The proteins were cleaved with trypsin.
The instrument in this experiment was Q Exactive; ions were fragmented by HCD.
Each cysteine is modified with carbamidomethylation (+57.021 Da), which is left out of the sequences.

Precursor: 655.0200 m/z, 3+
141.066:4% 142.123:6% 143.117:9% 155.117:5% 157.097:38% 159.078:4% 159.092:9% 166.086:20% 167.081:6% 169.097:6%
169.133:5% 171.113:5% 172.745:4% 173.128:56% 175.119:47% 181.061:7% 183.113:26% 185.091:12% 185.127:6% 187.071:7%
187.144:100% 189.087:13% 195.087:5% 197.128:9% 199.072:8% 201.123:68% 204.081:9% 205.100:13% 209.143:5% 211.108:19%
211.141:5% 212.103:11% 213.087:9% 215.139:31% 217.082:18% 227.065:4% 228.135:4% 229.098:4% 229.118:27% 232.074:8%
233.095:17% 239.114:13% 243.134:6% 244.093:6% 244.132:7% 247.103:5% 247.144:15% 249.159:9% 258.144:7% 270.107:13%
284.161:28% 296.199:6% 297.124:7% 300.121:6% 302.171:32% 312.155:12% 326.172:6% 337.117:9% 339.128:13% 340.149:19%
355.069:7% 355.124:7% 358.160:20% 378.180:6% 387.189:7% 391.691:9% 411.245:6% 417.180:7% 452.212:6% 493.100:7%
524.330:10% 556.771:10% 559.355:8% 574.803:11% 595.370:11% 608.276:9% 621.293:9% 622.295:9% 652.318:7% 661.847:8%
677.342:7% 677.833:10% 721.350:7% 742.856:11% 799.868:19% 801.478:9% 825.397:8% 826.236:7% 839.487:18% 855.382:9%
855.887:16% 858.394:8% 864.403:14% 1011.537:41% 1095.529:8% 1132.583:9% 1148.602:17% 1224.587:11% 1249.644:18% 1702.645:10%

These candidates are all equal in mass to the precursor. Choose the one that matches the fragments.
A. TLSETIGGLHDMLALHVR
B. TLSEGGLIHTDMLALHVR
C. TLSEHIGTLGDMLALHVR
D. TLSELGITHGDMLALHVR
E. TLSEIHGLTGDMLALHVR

D
The counts of b and y ions that match are 7 for A, 7 for B, 8 for C, 11 for D and 8 for E.

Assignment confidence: 99%
Marked peaks:
175.12	y1
187.14	a2
197.13	b2-H2O
215.14	b2
284.16	b3-H2O
302.17	b3
387.19	int(SELG)
411.25	y3
417.18	int(GDML)
524.33	y4
574.80	y10++
595.37	y5
839.49	y7
1011.54	y9
1148.60	y10
1249.64	y11